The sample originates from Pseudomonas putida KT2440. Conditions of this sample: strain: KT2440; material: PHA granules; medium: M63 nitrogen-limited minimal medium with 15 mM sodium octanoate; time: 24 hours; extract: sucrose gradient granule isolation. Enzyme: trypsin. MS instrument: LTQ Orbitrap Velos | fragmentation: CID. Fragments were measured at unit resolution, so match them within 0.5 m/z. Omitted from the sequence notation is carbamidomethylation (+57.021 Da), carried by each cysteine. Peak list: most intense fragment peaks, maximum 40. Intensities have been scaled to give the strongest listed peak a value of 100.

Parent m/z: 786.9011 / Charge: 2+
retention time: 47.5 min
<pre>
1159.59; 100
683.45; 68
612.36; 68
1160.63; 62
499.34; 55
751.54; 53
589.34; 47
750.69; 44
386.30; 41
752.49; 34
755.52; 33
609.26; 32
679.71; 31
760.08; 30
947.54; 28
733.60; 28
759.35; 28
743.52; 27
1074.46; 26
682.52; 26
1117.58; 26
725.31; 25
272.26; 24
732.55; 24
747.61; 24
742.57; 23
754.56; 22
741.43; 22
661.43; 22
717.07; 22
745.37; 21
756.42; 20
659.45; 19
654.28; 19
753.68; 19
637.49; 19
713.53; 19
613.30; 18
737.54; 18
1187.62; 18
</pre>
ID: IADNPDYTAIINPR (0.99)
Modifications: none | Elemental formula: C69H109N19O23 | Explained intensity: 44% | Backbone bonds with an ion: 7 of 13 | From protein: Aldehyde dehydrogenase (calB, Q88CR0) | Residues: 288-301 | Precursor neutral mass: 1571.788 Da
Peak labels: y(2) or a(3) (272.26), y(3) (386.30), y(4) (499.34), b(6)-NH3 (609.26), y(5) (612.36), y(5) M+1 (613.30), y(11)++ (637.49), y(6) (683.45), y(8) (947.54), b(10) (1074.46), y(10) (1159.59), y(10) M+1 (1160.63), b(11) (1187.62)